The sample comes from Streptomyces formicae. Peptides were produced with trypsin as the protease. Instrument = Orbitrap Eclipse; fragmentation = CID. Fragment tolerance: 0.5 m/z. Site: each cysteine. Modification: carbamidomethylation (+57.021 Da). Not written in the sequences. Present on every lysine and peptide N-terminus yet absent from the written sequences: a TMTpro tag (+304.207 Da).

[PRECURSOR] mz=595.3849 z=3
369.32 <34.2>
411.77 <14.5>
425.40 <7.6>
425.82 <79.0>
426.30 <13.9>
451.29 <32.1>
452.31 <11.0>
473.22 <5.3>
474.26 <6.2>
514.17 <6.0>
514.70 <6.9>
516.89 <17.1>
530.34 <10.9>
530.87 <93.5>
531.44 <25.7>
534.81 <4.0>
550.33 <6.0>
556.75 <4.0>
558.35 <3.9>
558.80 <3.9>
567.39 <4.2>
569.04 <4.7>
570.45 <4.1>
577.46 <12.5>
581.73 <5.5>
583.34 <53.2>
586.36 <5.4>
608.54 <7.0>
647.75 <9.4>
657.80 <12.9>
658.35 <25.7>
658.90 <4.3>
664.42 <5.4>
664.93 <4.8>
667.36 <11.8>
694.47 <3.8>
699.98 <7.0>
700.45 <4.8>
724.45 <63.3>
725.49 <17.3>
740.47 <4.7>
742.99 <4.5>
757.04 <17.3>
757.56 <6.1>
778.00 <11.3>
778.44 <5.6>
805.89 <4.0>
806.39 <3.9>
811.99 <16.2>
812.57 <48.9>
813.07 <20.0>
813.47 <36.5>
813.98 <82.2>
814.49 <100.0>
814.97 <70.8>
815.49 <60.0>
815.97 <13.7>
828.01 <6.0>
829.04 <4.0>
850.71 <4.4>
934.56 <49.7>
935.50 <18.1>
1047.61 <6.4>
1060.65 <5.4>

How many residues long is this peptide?
11 residues long.

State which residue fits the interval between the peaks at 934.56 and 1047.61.
A residue mass of 113.08, that of leucine or isoleucine (L/I), matches the observed gap of 113.05.

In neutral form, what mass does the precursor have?
The calculation (m/z − 1.00728) × 3 returns 1783.133 Da.

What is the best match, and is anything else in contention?
  KLPLPGIANPR (firm, 99%)

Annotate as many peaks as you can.
724.45 is y7; 934.56 is y9; 1047.61 is y10; 369.32 is b1++; 850.71 is b2; 425.82 is b2++; 1060.65 is b4; 530.87 is b4++; 664.42 is b7++; 699.98 is b8++; 757.04 is b9++; 725.49 is y7 M+1; 935.50 is y9 M+1

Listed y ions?
y7, y9 and y10.

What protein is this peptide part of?
Aerobic glycerol-3-phosphate dehydrogenase (KY5_1464, A0A291Q4E6), residues 426 to 436; it is shared, with other genes numbering 1.